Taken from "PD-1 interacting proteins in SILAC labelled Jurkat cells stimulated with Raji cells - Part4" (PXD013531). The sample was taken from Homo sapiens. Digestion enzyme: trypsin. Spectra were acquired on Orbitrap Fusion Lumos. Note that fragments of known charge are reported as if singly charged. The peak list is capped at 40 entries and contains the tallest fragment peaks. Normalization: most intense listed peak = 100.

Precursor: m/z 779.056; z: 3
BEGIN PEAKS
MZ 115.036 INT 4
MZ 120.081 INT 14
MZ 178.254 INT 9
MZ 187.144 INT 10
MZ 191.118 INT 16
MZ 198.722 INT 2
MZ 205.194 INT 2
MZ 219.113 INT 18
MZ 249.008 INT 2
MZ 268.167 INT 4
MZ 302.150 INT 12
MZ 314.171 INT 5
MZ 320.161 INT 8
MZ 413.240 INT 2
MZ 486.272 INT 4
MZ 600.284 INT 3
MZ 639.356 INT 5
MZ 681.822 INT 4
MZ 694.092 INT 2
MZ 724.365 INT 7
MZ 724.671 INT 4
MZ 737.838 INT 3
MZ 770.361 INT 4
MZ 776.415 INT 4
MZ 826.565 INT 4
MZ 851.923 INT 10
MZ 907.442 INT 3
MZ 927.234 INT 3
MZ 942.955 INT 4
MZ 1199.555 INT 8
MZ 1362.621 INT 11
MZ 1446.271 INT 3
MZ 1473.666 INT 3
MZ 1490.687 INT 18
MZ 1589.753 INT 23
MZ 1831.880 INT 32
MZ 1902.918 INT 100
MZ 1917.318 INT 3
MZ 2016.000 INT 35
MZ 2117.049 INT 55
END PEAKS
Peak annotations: 639.356 is y5+; 776.415 is y6+ +H; 1199.555 is y9+ +YME; 600.284 is y9++; 1362.621 is y10+ +Y; 681.822 is y10++; 1490.687 is y11+ +Q; 1589.753 is y12+ +V; 851.923 is y13++ +L; 1831.880 is y14+ +E; 1902.918 is y15+ +A; 2016.000 is y16+ +L; 2117.049 is y17+ +T; 219.113 is b2+ +FA; 320.161 is b3+ +T; 1473.666 is y11-NH3+; 907.442 is y14-H2O++; 942.955 is y15-H2O++; 302.150 is b3-H2O+; 486.272 is b5-H2O+; 191.118 is a2+; 314.171 is internal-LAE; 413.240 is internal-AELV; 120.081 is immonium F
Call: FATLAELVQYYMEHH[Carbamidomethyl]GQLK
Estimated probability: 70%
Neutral mass: 2334.146 Da